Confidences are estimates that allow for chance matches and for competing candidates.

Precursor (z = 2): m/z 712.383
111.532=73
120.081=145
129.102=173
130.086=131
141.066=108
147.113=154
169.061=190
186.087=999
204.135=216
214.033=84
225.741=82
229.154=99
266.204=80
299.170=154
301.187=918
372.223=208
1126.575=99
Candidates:
  ANLTSTFGIFAPGK, probability 90%
Modified residues: none; Monoisotopic mass: 1422.7507 Da; Explained intensity: 84%; Bond coverage: 6 of 13; Observed mass: 1422.751 Da; Order not shown by the fragments: A1-N2, T4-F10
Peak labels:
y1+ +K 147.113
y2+ +G 204.135
y3+ +P 301.187
y4+ +A 372.223
b2+ +AN 186.087
b3+ +L 299.170
y1-H2O+ 129.102
y1-NH3+ 130.086
b2-NH3+ 169.061
imm(F) 120.081

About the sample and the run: The sample comes from Cupriavidus necator H16. Promoter pull-down assays with crude protein extracts of a Ralstonia eutropha (Cupriavidus necator) H16-derived PHA copolymer-producing strain were used to find putative transcriptional regulators of the phasin gene phaP1 and the depolymerase genes phaZ3 and phaZ5. Extracts came from the growth phase (24 h, basal PHA) and the PHA-accumulation phase (72 h) on canola oil. Experimental condition: strain: Re2058/pCB113 (derived from H16); material: promoter pull-down eluate from crude protein extract; medium: mineral salts medium with canola oil and urea; treatment: promoter DNA pull-down. Protease used: trypsin. Data acquired on Q Exactive HF. These are deconvoluted peaks, so an ion of higher charge, the precursor included, can appear at its 1+ m/z.